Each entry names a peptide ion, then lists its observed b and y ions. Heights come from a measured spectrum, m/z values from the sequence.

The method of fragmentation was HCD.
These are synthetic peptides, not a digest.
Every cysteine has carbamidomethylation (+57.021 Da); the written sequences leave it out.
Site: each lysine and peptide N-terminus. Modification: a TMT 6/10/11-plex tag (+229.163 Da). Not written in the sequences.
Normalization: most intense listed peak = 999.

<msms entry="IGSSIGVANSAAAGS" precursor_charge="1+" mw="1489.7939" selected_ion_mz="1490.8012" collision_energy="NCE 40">
<masses>343.2543 400.2757 487.3078 574.3398 687.4238 744.4453 843.5137 914.5508 1028.5938 1115.6259</masses>
<heights>490 360 659 999 340 959 280 90 110 30</heights>
<ann>"b1" "b2" "b3" "b4" "b5" "b6" "b7" "b8" "b9" "b10"</ann>
</msms>

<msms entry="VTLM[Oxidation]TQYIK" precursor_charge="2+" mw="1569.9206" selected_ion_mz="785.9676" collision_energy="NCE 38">
<masses>329.2386 376.2757 430.2863 489.3598 543.3704 652.4232 690.4058 780.4817 791.4534 881.5294 919.5120 1028.5648 1082.5753 1141.6488 1195.6594 1242.6965</masses>
<heights>789 999 629 380 460 340 80 330 30 220 60 20 50 10 30 30</heights>
<ann>"b1" "y1" "b2" "y2" "b3" "y3" "b4" "y4" "b5" "y5" "b6" "y6" "b7" "y7" "b8" "y8"</ann>
</msms>

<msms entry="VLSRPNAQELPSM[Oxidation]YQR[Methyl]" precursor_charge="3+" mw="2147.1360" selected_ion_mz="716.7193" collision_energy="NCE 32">
<masses>189.1346 317.1932 329.2386 343.2315 406.1920 442.3227 448.7794 462.7340 480.2565 484.2979 529.3547 548.3273 612.8485 669.3906 761.4330 811.3767 834.9507 853.9176 910.4596 916.4824 924.4608 980.5116 1053.5034 1224.6898 1337.7739</masses>
<heights>569 50 280 230 140 70 80 50 50 110 20 140 799 999 260 310 240 40 110 90 100 130 50 30 60</heights>
<ann>"y1" "y2" "b1" "b4++" "y6++" "b2" "b6++" "y7++" "y3" "b7++" "b3" "b8++" "b9++" "b10++" "b12++" "y6" "b13++" "y14++" "y15++" "b14++" "y7" "b15++" "y8" "b9" "b10"</ann>
</msms>

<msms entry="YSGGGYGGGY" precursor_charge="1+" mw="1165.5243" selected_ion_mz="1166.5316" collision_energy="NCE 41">
<masses>182.0812 239.1026 296.1241 353.1456 393.2336 480.2656 537.2870 594.3085 651.3300 814.3933 871.4147 928.4362 985.4577</masses>
<heights>140 100 20 20 999 579 430 649 529 110 100 40 20</heights>
<ann>"y1" "y2" "y3" "y4" "b1" "b2" "b3" "b4" "b5" "b6" "b7" "b8" "b9"</ann>
</msms>

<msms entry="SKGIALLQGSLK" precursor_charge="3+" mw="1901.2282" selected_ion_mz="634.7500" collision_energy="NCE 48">
<masses>317.2022 337.7337 366.2444 376.2757 422.7865 458.3050 489.3598 514.8470 571.3891 576.3918 633.4133 635.4184 663.9291 674.4601 731.4816 761.4719 844.5657 874.5559 915.6028 987.6400 1028.6869 1141.7709</masses>
<heights>80 50 380 529 829 999 150 350 60 120 280 30 20 50 150 120 130 70 150 10 50 20</heights>
<ann>"b1" "b2++" "b3++" "y1" "b4++" "b5++" "y2" "b6++" "b7++" "y3" "y4" "b8++" "b9++" "b2" "b3" "y5" "b4" "y6" "b5" "y7" "b6" "b7"</ann>
</msms>

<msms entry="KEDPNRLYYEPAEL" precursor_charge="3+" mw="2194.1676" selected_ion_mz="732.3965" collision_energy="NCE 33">
<masses>132.1019 261.1445 294.2177 332.1816 358.7390 416.2525 429.2344 587.4281 599.8508 656.3929 716.4707 737.9246 819.4562 831.4976 883.9775 932.5039 968.0225 1032.5437 1364.6844</masses>
<heights>100 30 20 10 40 999 120 10 40 20 20 70 100 240 420 70 150 70 80</heights>
<ann>"y1" "y2" "b1++" "y3" "b2++" "b3++" "y4" "b1" "b6++" "b7++" "b2" "b8++" "b9++" "b3" "b10++" "b11++" "b12++" "b13++" "y11"</ann>
</msms>